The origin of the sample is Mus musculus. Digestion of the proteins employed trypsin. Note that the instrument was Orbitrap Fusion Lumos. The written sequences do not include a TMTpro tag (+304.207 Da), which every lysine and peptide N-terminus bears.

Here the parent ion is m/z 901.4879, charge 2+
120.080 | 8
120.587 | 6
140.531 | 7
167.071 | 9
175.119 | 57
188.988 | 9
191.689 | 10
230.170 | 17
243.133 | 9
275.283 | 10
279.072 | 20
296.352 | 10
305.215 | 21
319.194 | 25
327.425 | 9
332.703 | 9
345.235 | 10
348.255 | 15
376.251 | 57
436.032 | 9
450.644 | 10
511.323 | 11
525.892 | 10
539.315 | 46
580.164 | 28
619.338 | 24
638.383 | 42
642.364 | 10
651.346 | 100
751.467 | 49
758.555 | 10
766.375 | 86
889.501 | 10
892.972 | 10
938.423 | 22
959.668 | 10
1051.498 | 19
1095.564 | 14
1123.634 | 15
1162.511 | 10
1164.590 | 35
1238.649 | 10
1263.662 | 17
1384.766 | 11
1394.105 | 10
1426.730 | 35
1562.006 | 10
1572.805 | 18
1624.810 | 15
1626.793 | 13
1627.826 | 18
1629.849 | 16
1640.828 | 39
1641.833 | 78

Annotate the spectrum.
y1 = 175.119 | y5 = 651.346 | y6 = 766.375 | y8 = 938.423 | y9 = 1051.498 | y10 = 1164.590 | y11 = 1263.662 | y12 = 1426.730 | b1 = 376.251 | b2 = 539.315 | b3 = 638.383 | b4 = 751.467 | b9 = 1238.649 | a1 = 348.255 | a2 = 511.323 | prec-NH3++ = 892.972 | internal LE = 243.133 | immonium F = 120.080 | whole tag = 305.215

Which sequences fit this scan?
* AYVLLGDDSFLER (99%)

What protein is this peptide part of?
ER degradation-enhancing alpha-mannosidase-like protein 3 (Edem3, Q2HXL6), residues 303 to 315.

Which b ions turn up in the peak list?
b1, b2, b3, b4 and b9.